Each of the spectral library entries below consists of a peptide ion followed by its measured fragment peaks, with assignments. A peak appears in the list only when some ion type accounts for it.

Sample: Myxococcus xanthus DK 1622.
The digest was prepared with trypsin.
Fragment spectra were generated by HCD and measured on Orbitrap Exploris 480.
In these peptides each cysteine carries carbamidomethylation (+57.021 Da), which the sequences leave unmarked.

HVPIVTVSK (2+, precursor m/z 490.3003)
1. (310.213 8) = internal VPI
2. (333.214 3) = y3
3. (372.238 3) = y7++
4. (411.263 8) = internal PIVT
5. (434.263 8) = y4
6. (510.331 6) = internal PIVTV
7. (533.331 6) = y5
8. (629.380 3) = b6-H2O
9. (646.413 2) = y6
10. (647.394 1) = b6
11. (725.460 3) = y7-H2O
12. (743.467 100) = y7
13. (842.544 6) = y8
Assignment confidence: very strong

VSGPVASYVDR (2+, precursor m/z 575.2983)
1. (254.150 17) = internal GPV
2. (268.166 5) = internal PVA
3. (290.146 5) = y2
4. (313.189 14) = a4
5. (325.188 7) = internal GPVA
6. (341.183 11) = b4
7. (389.214 9) = y3
8. (453.738 50) = y8++
9. (482.248 21) = y9++
10. (552.281 16) = y4
11. (566.293 14) = prec-H2O++
12. (617.325 6) = internal PVASYV
13. (639.310 67) = y5
14. (710.347 100) = y6
15. (809.415 28) = y7
16. (906.464 19) = y8
17. (963.487 41) = y9
18. (1032.509 7) = y10-H2O
19. (1050.523 35) = y10
Assignment confidence: very strong

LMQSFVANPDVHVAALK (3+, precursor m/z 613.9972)
1. (260.106 16) = internal MQ
2. (260.196 10) = y2
3. (334.176 19) = internal SFV
4. (345.155 10) = internal QSF-H2O
5. (363.164 13) = internal QSF
6. (369.237 15) = y7++
7. (373.191 14) = b3
8. (402.273 15) = y4
9. (405.215 8) = internal SFVA
10. (475.278 69) = y9++
11. (501.341 14) = y5
12. (523.786 8) = y10-NH3++
13. (532.298 20) = y10++
14. (558.818 24) = y11-H2O++
15. (567.818 29) = y11++
16. (608.353 21) = y12-H2O++
17. (617.352 23) = y12++
18. (638.399 22) = y6
19. (690.884 10) = y13++
20. (725.891 8) = y14-NH3++
21. (734.402 18) = y14++
22. (737.470 17) = y7
23. (789.433 12) = y15-H2O++
24. (789.922 23) = y15-NH3++
25. (852.496 9) = y8
26. (949.545 100) = y9
27. (1063.590 26) = y10
28. (1116.628 46) = y11-H2O
29. (1134.623 43) = y11
30. (1215.691 18) = y12-H2O
31. (1233.704 10) = y12
Assignment confidence: very strong

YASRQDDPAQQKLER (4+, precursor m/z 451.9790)
1. (297.157 5) = internal PAQ
2. (315.176 7) = internal ASR
3. (392.721 14) = y6-NH3++
4. (417.247 16) = y3
5. (476.764 11) = y8-NH3++
6. (485.278 100) = y8++
7. (524.271 30) = y13+++
8. (545.339 11) = y4
9. (547.950 57) = y14+++
10. (673.406 13) = y5
11. (784.439 7) = y6-NH3
12. (801.460 21) = y6
13. (872.494 6) = y7
Assignment confidence: very strong